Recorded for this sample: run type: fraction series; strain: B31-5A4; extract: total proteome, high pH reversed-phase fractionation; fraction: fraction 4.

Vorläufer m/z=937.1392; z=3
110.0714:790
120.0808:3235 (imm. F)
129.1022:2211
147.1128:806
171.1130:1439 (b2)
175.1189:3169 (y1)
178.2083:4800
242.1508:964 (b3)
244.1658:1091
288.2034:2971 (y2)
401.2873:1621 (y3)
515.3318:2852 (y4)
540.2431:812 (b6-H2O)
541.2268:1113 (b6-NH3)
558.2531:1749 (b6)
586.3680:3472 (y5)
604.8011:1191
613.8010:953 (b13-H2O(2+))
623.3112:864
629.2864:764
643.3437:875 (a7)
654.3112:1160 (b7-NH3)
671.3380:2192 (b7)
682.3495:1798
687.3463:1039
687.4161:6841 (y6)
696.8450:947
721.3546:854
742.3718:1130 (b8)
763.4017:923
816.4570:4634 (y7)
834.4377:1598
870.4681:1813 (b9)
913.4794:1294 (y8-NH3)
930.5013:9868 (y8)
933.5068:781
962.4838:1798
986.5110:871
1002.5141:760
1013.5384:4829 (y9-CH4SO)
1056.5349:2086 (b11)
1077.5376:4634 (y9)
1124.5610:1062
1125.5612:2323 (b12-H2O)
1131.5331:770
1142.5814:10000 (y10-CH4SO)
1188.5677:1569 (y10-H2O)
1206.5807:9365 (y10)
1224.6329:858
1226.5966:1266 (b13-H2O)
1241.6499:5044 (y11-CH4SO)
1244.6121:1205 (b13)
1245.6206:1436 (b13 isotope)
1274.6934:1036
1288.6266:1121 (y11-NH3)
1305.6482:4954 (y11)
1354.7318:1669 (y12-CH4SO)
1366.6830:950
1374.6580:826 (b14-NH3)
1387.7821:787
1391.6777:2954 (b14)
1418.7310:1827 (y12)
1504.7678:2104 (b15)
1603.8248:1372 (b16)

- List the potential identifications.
  IGASDNIAKGESTFLVEM[Oxidation]NETANILR [99%]

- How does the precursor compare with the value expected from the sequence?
  Compared with the calculated m/z (937.1394), the error amounts to -0.2 ppm.

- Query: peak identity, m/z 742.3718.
  It is b8 at m/z 742.3718: the first 8 residues (IGASDNIA), charge 1+.

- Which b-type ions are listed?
  b2, b3, b6, b7, b8, b9, b11, b13, b14, b15 and b16.